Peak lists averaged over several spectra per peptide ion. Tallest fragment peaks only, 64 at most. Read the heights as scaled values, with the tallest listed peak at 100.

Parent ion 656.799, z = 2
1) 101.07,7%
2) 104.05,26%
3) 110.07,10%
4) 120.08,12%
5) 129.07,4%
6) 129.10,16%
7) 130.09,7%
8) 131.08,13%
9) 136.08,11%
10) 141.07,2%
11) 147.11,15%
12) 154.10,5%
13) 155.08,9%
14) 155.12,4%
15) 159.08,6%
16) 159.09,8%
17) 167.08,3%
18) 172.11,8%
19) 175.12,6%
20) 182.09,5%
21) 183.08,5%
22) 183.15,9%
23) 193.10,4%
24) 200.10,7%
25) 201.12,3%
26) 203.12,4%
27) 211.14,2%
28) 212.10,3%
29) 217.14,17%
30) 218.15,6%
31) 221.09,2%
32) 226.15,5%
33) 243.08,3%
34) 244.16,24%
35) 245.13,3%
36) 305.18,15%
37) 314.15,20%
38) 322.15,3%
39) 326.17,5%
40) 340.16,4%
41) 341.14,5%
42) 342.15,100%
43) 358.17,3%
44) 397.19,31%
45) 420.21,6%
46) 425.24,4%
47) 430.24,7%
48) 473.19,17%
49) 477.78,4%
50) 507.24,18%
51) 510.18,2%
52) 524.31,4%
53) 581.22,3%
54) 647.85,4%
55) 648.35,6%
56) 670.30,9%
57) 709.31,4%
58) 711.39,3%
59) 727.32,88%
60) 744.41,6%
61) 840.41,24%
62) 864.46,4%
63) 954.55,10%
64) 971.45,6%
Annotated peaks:
imm(M)	104.05
y1-H2O	129.10
y1-NH3	130.09
internal-SA-CO	131.08
imm(Y)	136.08
internal-SA-H2O	141.07
y1	147.11
internal-SA	159.08
internal-GY-CO	193.10
y2-NH3	201.12
internal-MI-CO	217.14
y2	218.15
internal-GY	221.09
b2	243.08
internal-MI	245.13
y3	305.18
a3	314.15
b3	342.15
y4	420.21
b4	473.19
y5	507.24
y6	670.30
y7-H2O	709.31
y7	727.32
y8	840.41
y9	971.45
Ranked matches:
#1 Q(pyro)MVMIGYSDSAK (prob. 99%)
Modifications: cyclisation to pyroglutamate on Q1; Intensity explained: 64%; Bonds covered: 10 of 11; Protein: Phosphoenolpyruvate carboxylase (ppc, P00864); Residues whose order the peaks leave open: Q1-M2

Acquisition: The sample was obtained from Escherichia coli. The fragments were produced by HCD.